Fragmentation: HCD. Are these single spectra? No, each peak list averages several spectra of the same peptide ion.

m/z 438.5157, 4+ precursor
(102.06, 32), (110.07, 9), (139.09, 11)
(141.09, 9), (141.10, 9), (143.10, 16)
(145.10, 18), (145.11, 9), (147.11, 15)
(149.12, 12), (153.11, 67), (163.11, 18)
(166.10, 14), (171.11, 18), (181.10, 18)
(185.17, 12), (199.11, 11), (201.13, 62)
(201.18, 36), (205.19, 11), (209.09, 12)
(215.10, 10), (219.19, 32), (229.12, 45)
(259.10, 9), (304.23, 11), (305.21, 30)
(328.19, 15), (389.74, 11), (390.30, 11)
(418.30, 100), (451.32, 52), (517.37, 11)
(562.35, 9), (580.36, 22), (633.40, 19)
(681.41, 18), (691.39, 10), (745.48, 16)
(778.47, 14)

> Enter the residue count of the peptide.
The peptide has 10 residues.

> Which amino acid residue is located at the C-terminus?
Lysine [K].

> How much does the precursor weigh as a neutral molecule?
Applying (m/z − 1.00728) × 4 yields 1750.034 Da.

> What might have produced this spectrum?
(itraq8)-LVDIVEPTEK(itraq8)
Confidence: high, 99%

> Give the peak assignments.
102.06 -> imm(E), 305.21 -> whole tag, 328.19 -> int(VDI), 389.74 -> y4(2+), 390.30 -> a1, 418.30 -> b1, 451.32 -> y1, 517.37 -> b2, 562.35 -> y2-H2O, 580.36 -> y2, 681.41 -> y3, 745.48 -> b4, 778.47 -> y4

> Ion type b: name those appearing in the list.
b1, b2 and b4.

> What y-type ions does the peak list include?
y1, y2, y3 and y4.